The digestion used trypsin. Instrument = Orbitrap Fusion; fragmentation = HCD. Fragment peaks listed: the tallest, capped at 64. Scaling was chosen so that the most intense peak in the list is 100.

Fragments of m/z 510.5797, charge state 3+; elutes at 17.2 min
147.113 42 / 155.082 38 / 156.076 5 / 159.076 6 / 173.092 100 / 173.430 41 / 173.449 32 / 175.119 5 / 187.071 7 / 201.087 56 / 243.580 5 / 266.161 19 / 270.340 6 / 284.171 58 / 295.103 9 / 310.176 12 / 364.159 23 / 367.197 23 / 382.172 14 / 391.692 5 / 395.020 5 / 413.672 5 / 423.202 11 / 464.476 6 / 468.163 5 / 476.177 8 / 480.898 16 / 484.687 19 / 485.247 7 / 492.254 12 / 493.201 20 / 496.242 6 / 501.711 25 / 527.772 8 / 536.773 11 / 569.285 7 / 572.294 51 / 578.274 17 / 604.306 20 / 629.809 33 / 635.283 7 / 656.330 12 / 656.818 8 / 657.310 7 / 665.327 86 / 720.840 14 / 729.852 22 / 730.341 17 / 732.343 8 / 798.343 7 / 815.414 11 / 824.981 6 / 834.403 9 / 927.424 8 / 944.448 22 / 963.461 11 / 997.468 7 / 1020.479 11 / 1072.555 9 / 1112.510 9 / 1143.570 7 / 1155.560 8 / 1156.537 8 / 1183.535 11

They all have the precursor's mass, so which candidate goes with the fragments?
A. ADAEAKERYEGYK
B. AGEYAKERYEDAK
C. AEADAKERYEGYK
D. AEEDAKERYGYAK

Choice C (AEADAKERYEGYK).

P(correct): 99%
Fragment assignments: 147.113 y1, 159.076 int(AD-CO), 173.092 a2, 187.071 int(AD), 201.087 b2, 310.176 y2, 367.197 y3, 496.242 y4, 527.772 y8-H2O^2+, 536.773 y8^2+, 572.294 y9^2+, 629.809 y10^2+, 656.330 y11-H2O^2+, 656.818 y11-NH3^2+, 665.327 y11^2+, 720.840 y12-H2O^2+, 729.852 y12^2+, 815.414 y6, 927.424 y7-NH3, 944.448 y7, 1072.555 y8, 1143.570 y9